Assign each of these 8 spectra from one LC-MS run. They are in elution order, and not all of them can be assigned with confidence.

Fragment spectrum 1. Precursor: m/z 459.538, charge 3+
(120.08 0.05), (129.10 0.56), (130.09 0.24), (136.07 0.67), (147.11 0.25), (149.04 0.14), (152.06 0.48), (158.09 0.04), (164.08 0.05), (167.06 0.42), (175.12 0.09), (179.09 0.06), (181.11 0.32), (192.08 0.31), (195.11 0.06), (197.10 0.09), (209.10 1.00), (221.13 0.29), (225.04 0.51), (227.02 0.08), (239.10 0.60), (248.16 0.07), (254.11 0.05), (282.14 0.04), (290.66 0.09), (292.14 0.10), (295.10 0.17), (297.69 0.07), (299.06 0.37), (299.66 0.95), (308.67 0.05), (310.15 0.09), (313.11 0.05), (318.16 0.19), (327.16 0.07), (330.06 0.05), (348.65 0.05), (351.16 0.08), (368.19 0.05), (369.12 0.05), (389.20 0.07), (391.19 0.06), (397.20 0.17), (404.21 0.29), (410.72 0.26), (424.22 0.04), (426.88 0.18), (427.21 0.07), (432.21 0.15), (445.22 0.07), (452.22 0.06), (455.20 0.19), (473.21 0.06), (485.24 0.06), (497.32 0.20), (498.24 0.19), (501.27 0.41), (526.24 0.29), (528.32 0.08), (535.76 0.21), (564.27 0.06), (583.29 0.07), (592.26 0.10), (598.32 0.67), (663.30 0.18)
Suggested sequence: AHTFSHPPS[Phospho]STK (confidence 45%); else AHTFSHPPSS[Phospho]TK (confidence 45%); else AHTFSHPPSST[Phospho]K (confidence 5%)
These differ only in where the modification sits.
Source protein: TBC1 domain family member 4 (TBC1D4, O60343); Residues: 640-651
Annotation, taking the likeliest candidate:
b2	209.10
y6-H3PO4^2+	299.66
y6-H3PO4	598.32
y1-H2O	129.10
y5-H3PO4	501.27
a2	181.11
b5-H2O	526.24
y4-H3PO4	404.21
y1	147.11
y1-NH3	130.09
y10-H3PO4^2+	535.76
b6-H2O	663.30
b3-H2O	292.14
b3	310.15
y2	248.16
internal HTFS	473.21
internal PP	195.11
y9-H3PO4^2+	485.24
imm(F)	120.08
y6^2+	348.65

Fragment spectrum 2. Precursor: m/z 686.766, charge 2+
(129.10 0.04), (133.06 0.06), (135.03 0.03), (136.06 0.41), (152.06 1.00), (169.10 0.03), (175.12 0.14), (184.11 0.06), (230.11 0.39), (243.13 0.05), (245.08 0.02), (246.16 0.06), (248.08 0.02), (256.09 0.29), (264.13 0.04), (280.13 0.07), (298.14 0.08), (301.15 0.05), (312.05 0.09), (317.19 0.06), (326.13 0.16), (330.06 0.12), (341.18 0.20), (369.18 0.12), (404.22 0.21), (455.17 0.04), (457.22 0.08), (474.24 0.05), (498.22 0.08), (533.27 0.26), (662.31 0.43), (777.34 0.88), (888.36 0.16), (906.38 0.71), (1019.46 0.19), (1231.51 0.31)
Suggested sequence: AS[Phospho]DLEDEESAAR (confidence 99%)
Calculated mass: 1371.5191 Da; Source protein: Zinc finger CCCH domain-containing protein 18 (ZC3H18, Q86VM9); Residues: 45-56; Stretches of unproven order: A1-D3
Annotation:
y7	777.34
y8	906.38
y6	662.31
internal SAA	230.11
b3-H3PO4	256.09
y5	533.27
y4	404.22
y9	1019.46
y8-H2O	888.36
y1	175.12
b4-H3PO4	369.18
b5-H3PO4	498.22
y2	246.16
y3	317.19
internal LE	243.13
internal ED	245.08

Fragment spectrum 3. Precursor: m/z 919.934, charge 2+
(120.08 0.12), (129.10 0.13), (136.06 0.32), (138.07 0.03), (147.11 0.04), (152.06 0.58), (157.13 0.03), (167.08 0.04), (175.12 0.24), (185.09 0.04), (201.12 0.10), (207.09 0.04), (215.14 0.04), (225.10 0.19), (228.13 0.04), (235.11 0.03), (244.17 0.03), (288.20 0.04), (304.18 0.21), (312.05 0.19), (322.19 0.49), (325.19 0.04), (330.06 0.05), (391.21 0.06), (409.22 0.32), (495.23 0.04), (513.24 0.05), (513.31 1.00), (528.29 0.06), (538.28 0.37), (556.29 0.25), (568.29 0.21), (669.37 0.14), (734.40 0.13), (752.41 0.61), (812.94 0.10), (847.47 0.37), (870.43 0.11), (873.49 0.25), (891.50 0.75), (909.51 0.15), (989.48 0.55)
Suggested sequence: ALHSFIT[Phospho]PPTT[Phospho]PQLR (confidence 85%); else ALHSFIT[Phospho]PPT[Phospho]TPQLR (confidence 10%)
These differ only in where the modification sits.
Calculated mass: 1837.8529 Da; Source protein: Kinase suppressor of Ras 1 (KSR1, Q8IVT5); Residues: 264-278; Stretches of unproven order: A1-H3, P8-T11, P12-Q13
Annotation, taking the likeliest candidate:
y4	513.31
y8-H3PO4	891.50
b7-H3PO4	752.41
y8	989.48
b3	322.19
b5-H2O	538.28
b4	409.22
b5	556.29
y1	175.12
b3-H2O	304.18
internal HS	225.10
b6	669.37
imm(F)	120.08
b4-H2O	391.21
a5	528.29
internal HS-H2O	207.09
y2	288.20
a2	157.13
internal SF	235.11

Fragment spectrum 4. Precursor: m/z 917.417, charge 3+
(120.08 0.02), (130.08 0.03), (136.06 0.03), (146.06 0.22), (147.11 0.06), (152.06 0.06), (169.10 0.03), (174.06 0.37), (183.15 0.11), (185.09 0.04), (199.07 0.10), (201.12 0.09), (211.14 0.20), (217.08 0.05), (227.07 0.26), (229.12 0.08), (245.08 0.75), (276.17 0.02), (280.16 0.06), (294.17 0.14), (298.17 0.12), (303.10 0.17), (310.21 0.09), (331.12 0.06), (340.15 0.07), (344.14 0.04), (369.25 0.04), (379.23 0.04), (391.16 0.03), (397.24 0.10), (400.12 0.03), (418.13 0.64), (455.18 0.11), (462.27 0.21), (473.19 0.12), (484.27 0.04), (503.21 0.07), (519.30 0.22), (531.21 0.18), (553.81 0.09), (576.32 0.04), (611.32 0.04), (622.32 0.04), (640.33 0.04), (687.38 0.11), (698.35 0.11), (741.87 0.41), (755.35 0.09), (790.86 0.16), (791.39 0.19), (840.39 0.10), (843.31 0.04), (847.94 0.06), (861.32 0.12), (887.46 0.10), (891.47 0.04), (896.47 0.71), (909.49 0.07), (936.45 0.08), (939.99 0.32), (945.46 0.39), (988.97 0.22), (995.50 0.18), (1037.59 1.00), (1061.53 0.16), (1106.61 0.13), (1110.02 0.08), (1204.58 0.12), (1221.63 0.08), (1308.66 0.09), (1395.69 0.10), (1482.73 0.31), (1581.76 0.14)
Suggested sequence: [Acetyl]-MEDLDQSPLVSSSDS[Phospho]PPRPQPAFK (confidence 99%)
Calculated mass: 2749.2306 Da; Source protein: Reticulon-4 (RTN4, Q9NQC3); Residues: 1-24; Stretches of unproven order: D5-Q6, P8-L9, S11-D14, P16-R18, P19-Q20, P21-F23
Annotation:
y9	1037.59
internal ED	245.08
y17-H3PO4^2+	896.47
b3	418.13
y14-H3PO4^2+	741.87
y17^2+	945.46
b1	174.06
y18-H3PO4^2+	939.99
y14-H3PO4	1482.73
internal ED-H2O	227.07
y18^2+	988.97
a1	146.06
y9^2+	519.30
y4	462.27
internal PL	211.14
b4	531.21
b2	303.10
y14^2+	790.86
y20-H3PO4^2+	1061.53
y10-H3PO4	1106.61
y10	1204.58
internal EDLD	473.19
internal SPL	298.17
b7	861.32
y13-H3PO4^2+	698.35
internal PL-CO	183.15
y6	687.38
y15^2+	840.39
y13-H3PO4	1395.69
internal SPLV	397.24
y10-H3PO4^2+	553.81
y12-H3PO4	1308.66
internal PLV	310.21
internal DL-CO	201.12
internal DL	229.12
y17-H2O^2+	936.45
y11-H3PO4	1221.63
a4	503.21
internal DQS	331.12
y16-H3PO4^2+	847.94
internal SPL-H2O	280.16
y1	147.11
internal ED-CO	217.08
internal DLD	344.14
b7-H2O	843.31
y11-H3PO4^2+	611.32
internal PLVSS	484.27
internal PPRPQ	576.32
internal SP	185.09
y1-NH3	130.08
b3-H2O	400.12
internal PA	169.10
y2-H2O	276.17
imm(F)	120.08

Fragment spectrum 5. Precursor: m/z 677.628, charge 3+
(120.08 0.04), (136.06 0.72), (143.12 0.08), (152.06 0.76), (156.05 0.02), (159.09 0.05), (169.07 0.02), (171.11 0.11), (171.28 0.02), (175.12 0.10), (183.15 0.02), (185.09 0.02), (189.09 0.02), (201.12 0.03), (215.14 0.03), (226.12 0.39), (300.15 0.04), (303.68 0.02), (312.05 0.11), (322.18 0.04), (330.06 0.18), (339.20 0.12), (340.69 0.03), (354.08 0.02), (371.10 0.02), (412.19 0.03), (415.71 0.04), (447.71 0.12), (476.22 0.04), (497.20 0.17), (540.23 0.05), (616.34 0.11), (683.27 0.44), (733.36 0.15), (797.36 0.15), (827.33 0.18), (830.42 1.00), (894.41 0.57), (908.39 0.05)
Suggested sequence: STS[Phospho]EGAWPQLPSGLSM[Oxidation]MR (confidence 45%); else STS[Phospho]EGAWPQLPSGLSMM[Oxidation]R (confidence 30%); else S[Phospho]TSEGAWPQLPSGLSM[Oxidation]MR (confidence 10%)
These differ only in where the modification sits.
Source protein: Gasdermin-D (GSDMD, P57764); Residues: 250-267
Annotation, taking the likeliest candidate:
y8-CH4SO	830.42
y8	894.41
y7-CH4SO	733.36
y7	797.36
y8^2+	447.71
y1	175.12
imm(W)	159.09
y4	540.23
y8-CH4SO^2+	415.71
b2	189.09

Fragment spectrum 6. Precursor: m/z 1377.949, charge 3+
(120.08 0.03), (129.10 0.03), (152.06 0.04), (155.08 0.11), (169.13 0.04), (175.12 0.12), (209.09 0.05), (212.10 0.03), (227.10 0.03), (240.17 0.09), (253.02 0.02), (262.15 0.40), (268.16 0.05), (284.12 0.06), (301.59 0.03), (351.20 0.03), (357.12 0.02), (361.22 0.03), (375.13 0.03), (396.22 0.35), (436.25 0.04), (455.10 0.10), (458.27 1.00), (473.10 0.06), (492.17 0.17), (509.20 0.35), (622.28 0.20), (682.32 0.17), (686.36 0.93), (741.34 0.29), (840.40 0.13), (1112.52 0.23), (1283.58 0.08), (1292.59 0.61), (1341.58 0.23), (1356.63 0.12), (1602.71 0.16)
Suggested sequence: [Gln->pyro-Glu]-QNEPGLQTEDVQKPPLQMDNSVFLDDDS[Phospho]NQPMPVSR (confidence 85%)
Calculated mass: 4130.8239 Da; Source protein: UPF0688 protein C1orf174 (C1orf174, Q8IYL3); Residues: 162-197; Stretches of unproven order: Q1-G5, Q7-K13, P14-Q30, P31-M32
Annotation:
y4	458.27
y6	686.36
y23-H3PO4^2+	1292.59
y2	262.15
internal PGLQ	396.22
b5	509.20
y10-H3PO4	1112.52
y23^2+	1341.58
b6	622.28
internal PPLQMD	682.32
b5-NH3	492.17
y1	175.12
y24-H3PO4^2+	1356.63
internal PG	155.08
internal EPG	284.12
internal PGL	268.16
internal EP-H2O	209.09
internal PPLQ	436.25
internal QMD	375.13
internal EP	227.10
imm(F)	120.08
y3	361.22

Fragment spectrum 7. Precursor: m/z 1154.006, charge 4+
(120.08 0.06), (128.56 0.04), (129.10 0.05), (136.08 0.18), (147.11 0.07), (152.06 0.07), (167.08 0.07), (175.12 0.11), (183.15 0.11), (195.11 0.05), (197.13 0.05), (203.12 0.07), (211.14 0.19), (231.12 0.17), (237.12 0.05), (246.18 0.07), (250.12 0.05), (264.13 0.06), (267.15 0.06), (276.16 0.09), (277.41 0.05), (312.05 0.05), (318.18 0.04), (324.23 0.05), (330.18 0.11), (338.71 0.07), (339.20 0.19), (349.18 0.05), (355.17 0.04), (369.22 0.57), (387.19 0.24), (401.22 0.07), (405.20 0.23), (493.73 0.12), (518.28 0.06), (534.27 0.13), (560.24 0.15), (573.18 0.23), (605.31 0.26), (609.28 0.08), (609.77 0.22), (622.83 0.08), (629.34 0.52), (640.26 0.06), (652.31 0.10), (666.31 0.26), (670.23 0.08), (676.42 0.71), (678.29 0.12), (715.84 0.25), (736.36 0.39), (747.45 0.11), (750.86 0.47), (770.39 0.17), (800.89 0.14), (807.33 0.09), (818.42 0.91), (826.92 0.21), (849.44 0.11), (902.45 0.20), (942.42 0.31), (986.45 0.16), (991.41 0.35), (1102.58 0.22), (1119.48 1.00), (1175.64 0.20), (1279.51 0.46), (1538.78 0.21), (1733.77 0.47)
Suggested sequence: MVVATYTC[Carbamidomethyl]DQC[Carbamidomethyl]GAETYQPIQSPTFMPLIMC[Carbamidomethyl]PSQEC[Carbamidomethyl]QTNR (confidence 90%)
Calculated mass: 4611.9970 Da; Source protein: DNA replication licensing factor MCM7 (MCM7, P33993); Residues: 177-215; Stretches of unproven order: M1-V2, T5-M25, P26-M29, P31-Q33, Q36-N38
Annotation:
y9	1119.48
y14	1733.77
y10	1279.51
internal QPI	339.20
imm(Y)	136.08
b2	231.12
y9^2+	560.24
y5	678.29
y1	175.12
b3	330.18
y6	807.33
a2	203.12
b4	401.22
imm(F)	120.08
y4	518.28
y10^2+	640.26
internal PLI	324.23

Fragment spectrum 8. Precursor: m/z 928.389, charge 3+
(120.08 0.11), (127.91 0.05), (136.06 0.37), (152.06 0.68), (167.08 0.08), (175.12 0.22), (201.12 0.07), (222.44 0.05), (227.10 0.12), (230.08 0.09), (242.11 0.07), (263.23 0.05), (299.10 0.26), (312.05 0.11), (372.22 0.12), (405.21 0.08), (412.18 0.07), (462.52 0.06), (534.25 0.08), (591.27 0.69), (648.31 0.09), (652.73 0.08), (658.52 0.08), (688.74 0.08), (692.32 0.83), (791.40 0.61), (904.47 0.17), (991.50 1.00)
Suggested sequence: DNS[Phospho]IS[Phospho]PESDVDTASTISLVTGETER (confidence 55%); else DNSISPES[Phospho]DVDTAS[Phospho]TISLVTGETER (confidence 10%); else DNSISPESDVDTAS[Phospho]T[Phospho]ISLVTGETER (confidence 5%); else DNSISPESDVDT[Phospho]AS[Phospho]TISLVTGETER (confidence 5%)
These differ only in where the modification sits.
Annotation, taking the likeliest candidate:
y9	991.50
y6	692.32
y5	591.27
y7	791.40
b3-H3PO4	299.10
y1	175.12
y8	904.47
internal PE	227.10
b2	230.08
y3	405.21
y4	534.25
internal IS	201.12
b4-H3PO4	412.18

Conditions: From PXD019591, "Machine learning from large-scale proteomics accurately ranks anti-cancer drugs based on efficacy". The origin of the sample is Homo sapiens. The sample: material: cancer cell line. Enzymatic digestion was performed using trypsin. Analysis was carried out on Q Exactive Plus.